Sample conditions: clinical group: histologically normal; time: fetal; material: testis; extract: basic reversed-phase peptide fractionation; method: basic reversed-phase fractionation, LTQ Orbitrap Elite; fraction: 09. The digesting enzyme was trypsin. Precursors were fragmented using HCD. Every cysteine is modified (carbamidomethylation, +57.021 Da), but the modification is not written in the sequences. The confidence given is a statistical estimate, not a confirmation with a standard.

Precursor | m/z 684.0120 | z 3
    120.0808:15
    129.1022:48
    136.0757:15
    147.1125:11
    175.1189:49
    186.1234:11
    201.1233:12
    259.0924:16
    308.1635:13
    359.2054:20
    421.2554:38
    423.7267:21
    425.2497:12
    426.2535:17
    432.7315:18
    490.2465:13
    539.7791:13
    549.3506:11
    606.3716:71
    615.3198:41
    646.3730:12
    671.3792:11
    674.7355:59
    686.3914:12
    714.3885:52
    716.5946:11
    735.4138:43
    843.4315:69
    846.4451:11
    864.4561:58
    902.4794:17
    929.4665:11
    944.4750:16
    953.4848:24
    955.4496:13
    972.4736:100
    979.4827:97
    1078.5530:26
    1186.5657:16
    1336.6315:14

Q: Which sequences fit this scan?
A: (+43.01)-TSGRVAVEEVDEEGKFVR
Conf.: 99%

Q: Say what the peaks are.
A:
972.4736 b9
979.4827 y8
606.3716 y5
843.4315 b8
864.4561 y7
714.3885 b7
175.1189 y1
735.4138 y6
615.3198 b6
421.2554 y3
1078.5530 y9
953.4848 y17 2+
423.7267 y7-H2O 2+
359.2054 y6-H2O 2+
432.7315 y7 2+
259.0924 int. EE
1186.5657 b11
944.4750 y17-H2O 2+
120.0808 Imm-F
1336.6315 y11
308.1635 b6 2+
539.7791 y9 2+
490.2465 y8 2+
955.4496 b9-NH3
686.3914 a7
186.1234 int. GK
846.4451 y7-H2O
549.3506 y4

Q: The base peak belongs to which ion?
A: At m/z 972.4736: b9, corresponding to the first 9 residues (TSGRVAVEE), charge 1+.

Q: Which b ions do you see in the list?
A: b6, b7, b8, b9 and b11.

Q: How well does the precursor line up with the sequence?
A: The theoretical value, m/z 684.0115, yields a relative error of +0.7 ppm.

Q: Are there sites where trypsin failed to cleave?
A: 2 skipped, after R4 and K15.